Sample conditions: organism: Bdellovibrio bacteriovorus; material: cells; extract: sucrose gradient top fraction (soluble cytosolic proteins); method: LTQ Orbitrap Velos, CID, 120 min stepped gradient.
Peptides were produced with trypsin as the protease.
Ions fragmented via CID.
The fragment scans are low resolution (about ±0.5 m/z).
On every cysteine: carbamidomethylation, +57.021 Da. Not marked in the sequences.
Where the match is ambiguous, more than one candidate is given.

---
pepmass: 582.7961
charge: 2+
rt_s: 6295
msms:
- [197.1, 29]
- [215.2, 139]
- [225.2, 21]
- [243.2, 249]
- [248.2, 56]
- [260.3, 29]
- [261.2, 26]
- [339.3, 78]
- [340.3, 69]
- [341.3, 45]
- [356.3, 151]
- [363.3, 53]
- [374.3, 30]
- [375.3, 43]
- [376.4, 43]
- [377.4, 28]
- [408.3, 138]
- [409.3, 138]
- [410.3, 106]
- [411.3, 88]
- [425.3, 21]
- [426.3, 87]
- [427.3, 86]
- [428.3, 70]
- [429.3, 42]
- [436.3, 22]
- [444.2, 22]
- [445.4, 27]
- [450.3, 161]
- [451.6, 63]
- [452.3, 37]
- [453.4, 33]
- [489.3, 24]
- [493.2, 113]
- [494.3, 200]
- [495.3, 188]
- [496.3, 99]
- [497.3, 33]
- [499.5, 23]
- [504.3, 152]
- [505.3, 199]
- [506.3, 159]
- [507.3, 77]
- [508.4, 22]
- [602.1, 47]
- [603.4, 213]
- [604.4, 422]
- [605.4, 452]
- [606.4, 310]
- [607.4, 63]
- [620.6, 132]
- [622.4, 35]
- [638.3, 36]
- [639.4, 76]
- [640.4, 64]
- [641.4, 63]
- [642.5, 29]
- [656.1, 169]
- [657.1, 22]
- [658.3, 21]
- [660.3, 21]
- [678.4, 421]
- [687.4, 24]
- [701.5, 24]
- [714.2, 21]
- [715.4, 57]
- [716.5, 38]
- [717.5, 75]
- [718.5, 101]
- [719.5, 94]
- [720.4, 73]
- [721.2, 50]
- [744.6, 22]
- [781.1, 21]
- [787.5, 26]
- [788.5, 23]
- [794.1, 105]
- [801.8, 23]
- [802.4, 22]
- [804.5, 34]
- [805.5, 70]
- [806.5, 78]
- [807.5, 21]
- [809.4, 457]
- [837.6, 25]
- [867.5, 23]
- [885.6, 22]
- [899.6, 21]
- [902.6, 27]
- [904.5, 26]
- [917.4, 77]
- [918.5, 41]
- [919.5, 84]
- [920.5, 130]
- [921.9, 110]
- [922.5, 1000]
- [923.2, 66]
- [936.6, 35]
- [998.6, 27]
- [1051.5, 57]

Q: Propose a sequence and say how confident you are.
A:
1. LELMDISDTK (99%)

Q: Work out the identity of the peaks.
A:
| m/z | ion |
|---|---|
| 248.2 | y2 |
| 363.3 | y3 |
| 450.3 | y4 |
| 678.4 | y6 |
| 809.4 | y7 |
| 922.5 | y8 |
| 1051.5 | y9 |
| 243.2 | b2 |
| 356.3 | b3 |
| 715.4 | b6 |
| 802.4 | b7 |
| 917.4 | b8 |
| 660.3 | y6-H2O |
| 904.5 | y8-H2O |
| 225.2 | b2-H2O |
| 215.2 | a2 |
| 918.5 | b8 isotope |

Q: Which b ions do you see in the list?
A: b2, b3, b6, b7 and b8.

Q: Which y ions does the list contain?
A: y2, y3, y4, y6, y7, y8 and y9.

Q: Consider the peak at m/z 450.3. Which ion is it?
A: Peak m/z 450.3 -> y4: the last 4 residues (SDTK), charge 1+.

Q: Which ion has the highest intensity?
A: Ion: y8. m/z: 922.5. Corresponds to the last 8 residues (LMDISDTK), charge 1+.